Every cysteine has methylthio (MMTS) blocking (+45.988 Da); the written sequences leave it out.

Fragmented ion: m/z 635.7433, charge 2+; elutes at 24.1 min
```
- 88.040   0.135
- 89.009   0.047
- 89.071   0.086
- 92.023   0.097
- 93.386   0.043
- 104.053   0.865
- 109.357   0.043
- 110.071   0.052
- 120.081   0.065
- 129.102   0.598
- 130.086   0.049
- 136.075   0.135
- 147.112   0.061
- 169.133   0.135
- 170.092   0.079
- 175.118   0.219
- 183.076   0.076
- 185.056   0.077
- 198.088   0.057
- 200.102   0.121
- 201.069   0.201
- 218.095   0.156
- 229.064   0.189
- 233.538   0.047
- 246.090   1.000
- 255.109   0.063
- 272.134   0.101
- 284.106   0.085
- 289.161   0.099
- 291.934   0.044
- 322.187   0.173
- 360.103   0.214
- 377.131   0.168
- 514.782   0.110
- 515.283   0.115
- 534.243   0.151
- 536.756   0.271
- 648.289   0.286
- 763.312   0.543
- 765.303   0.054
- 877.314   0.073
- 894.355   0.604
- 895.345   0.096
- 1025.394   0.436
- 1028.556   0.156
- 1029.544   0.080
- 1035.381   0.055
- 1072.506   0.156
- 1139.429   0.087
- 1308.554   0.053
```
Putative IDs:
- MNMMDNNMNR, probability 99%
Modified residues: none | Molecular formula: C46H79N17O17S4 | Monoisotopic mass: 1269.4723 Da | Intensity explained: 59% | Cleavages seen: 8 of 9 | Order taken from the database: N7-M8
Marked peaks: [(88.04, "immonium D"), (104.05, "immonium M"), (175.12, "y(1)"), (218.10, "a(2)"), (229.06, "b(2)-NH3"), (246.09, "b(2)"), (272.13, "y(2)-NH3"), (289.16, "y(2)"), (360.10, "b(3)-NH3"), (377.13, "b(3)"), (534.24, "y(4)"), (648.29, "y(5)"), (763.31, "y(6)"), (894.36, "y(7)"), (1025.39, "y(8)"), (1139.43, "y(9)")]

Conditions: This one is from Diaphorina citri. enzyme=trypsin. Tandem mass spectra were obtained on Q Exactive.